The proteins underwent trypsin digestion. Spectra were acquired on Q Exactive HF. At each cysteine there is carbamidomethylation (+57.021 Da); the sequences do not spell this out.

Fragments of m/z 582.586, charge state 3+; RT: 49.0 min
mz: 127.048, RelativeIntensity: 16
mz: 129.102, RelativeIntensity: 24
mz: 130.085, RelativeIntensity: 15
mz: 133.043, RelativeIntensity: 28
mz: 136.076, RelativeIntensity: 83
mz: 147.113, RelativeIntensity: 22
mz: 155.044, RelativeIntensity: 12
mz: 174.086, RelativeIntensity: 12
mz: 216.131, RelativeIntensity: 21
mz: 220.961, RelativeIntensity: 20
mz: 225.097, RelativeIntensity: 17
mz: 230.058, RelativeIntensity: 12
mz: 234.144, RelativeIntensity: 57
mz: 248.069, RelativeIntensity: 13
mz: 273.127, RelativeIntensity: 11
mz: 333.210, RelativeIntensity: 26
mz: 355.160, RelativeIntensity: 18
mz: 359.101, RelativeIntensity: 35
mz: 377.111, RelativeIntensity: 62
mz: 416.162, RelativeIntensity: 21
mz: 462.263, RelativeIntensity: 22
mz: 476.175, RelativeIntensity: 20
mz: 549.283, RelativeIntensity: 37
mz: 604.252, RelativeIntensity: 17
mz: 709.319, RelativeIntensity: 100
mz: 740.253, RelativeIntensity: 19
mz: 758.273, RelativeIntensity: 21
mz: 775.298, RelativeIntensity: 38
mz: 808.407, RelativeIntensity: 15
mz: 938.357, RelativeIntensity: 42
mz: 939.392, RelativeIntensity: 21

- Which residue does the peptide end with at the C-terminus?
  K, lysine.

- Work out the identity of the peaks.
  {"147.113": "y1+ +K", "234.144": "y2+ +S", "333.210": "y3+ +V", "462.263": "y4+ +E", "549.283": "y5+ +S", "709.319": "y6+ +C", "355.160": "y6++", "775.298": "b7+", "938.357": "b8+ +Y", "129.102": "y1-H2O+", "130.085": "y1-NH3+", "216.131": "y2-H2O+", "155.044": "b2-NH3+", "758.273": "b7-NH3+", "225.097": "internal SH", "230.058": "internal CS-H2O", "248.069": "internal CS", "359.101": "internal CSE-H2O", "377.111": "internal CSE", "476.175": "internal VCSE", "133.043": "imm C(cam)", "136.076": "imm Y"}

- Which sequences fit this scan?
  GNTSHYDYVCSEVSK, very strong

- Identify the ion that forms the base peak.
  What appears at m/z 709.319 is y6+, namely the last 6 residues (CSEVSK), charge 1+.

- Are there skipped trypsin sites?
  Count: 0.

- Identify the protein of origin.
  6,7-dimethyl-8-ribityllumazine synthase (ribH, Q04MR3, Streptococcus pneumoniae), residues 84 to 98.